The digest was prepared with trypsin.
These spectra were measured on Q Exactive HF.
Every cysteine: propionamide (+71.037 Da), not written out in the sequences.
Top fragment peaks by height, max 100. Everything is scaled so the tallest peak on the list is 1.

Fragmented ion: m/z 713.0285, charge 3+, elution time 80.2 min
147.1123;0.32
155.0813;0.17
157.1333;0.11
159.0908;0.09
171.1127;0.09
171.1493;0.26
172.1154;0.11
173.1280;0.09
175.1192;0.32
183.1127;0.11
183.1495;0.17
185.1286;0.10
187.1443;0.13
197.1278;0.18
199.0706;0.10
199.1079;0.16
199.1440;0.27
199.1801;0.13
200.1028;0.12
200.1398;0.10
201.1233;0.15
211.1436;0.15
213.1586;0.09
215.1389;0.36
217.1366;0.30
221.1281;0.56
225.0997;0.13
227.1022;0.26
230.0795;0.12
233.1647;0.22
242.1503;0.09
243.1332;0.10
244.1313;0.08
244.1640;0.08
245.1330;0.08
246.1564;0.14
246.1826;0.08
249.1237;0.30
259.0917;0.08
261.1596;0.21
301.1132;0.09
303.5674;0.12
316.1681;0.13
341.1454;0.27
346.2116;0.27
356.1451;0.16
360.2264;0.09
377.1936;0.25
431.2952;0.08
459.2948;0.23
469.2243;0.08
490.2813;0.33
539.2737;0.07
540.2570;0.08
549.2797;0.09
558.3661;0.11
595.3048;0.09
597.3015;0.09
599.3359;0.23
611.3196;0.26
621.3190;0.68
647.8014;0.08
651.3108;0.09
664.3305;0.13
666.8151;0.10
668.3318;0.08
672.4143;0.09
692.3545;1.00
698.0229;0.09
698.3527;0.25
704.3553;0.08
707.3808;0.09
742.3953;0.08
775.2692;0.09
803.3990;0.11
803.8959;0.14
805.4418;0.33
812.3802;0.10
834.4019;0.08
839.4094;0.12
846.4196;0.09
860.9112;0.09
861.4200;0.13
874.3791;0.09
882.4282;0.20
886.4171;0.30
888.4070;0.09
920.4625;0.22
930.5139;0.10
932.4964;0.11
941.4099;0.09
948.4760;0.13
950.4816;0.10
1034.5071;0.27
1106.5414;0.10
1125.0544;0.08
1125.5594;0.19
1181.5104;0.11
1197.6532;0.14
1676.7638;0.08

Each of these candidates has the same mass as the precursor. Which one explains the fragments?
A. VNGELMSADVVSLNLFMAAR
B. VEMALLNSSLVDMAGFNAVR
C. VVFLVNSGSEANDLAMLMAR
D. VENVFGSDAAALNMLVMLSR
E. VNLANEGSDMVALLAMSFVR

C fits best. The b and y ion matches total 3 for A, 1 for B, 14 for C, 1 for D and 2 for E.

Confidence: 0.99
What each peak is: a2 (171.1493), y1 (175.1192), b2 (199.1440), y2 (246.1564), int. AND (301.1132), int. LAM (316.1681), b3 (346.2116), int. VFL (360.2264), y3 (377.1936), b4 (459.2948), y4 (490.2813), b5 (558.3661), y5 (621.3190), b6 (672.4143), y6 (692.3545), y7 (805.4418), y8 (920.4625), y9 (1034.5071)